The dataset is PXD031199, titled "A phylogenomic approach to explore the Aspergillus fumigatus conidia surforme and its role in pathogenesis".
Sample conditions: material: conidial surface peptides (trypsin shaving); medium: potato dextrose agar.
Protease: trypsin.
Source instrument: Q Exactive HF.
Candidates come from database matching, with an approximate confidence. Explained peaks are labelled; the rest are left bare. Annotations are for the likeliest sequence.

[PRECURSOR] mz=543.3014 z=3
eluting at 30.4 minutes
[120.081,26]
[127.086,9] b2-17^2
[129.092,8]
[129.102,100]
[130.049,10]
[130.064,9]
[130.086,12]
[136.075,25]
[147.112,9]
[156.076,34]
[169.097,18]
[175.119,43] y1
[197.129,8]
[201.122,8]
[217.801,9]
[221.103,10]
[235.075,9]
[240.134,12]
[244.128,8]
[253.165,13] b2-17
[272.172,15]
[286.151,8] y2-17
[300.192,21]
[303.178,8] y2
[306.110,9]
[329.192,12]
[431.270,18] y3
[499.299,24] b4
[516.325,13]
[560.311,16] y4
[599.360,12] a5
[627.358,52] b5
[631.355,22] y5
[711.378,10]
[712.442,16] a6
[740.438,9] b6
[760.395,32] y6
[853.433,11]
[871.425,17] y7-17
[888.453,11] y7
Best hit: IRTQQLQEAEKQR
ID confidence: 0.99
Chemical formula: C67H118N24O23 | Calculated mass: 1626.8802 Da | Error: +1.4 ppm | Matched intensity: 43% | Bonds covered: 9 of 12 | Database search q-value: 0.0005 | Order not fixed by the main ion series: I1-Q4